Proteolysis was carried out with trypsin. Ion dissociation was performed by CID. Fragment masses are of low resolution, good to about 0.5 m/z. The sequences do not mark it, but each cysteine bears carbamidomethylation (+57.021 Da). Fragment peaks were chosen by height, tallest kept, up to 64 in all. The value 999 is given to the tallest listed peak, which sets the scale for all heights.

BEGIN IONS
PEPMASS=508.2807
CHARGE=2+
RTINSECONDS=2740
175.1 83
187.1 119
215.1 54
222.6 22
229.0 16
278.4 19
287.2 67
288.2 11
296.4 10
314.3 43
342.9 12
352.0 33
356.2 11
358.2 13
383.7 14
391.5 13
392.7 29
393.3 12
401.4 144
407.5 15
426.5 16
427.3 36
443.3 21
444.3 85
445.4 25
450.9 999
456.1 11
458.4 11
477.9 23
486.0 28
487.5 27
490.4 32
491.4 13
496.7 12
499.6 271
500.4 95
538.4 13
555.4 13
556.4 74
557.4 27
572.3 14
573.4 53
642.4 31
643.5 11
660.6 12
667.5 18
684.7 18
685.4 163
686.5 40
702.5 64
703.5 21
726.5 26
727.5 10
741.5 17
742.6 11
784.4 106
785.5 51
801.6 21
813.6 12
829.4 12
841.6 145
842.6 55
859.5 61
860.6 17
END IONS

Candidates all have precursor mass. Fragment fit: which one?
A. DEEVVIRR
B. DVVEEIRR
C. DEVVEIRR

Answer: B
Matched fragment ions of the b and y series: 7 for A, 15 for B and 9 for C.

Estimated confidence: near certain
Annotated peaks: y1 = 175.1; a2 = 187.1; b2 = 215.1; y4^2 = 287.2; y6^2 = 401.4; y3-NH3 = 427.3; b4 = 443.3; y3 = 444.3; y3 13C = 445.4; y7^2 = 450.9; parent-H2O^2 = 499.6; y4-NH3 = 556.4; y4-NH3 13C = 557.4; y4 = 573.4; b6 = 685.4; b6 13C = 686.5; y5 = 702.5; y5 13C = 703.5; y6-NH3 = 784.4; y6-NH3 13C = 785.5; y6 = 801.6; b7 = 841.6; b7 13C = 842.6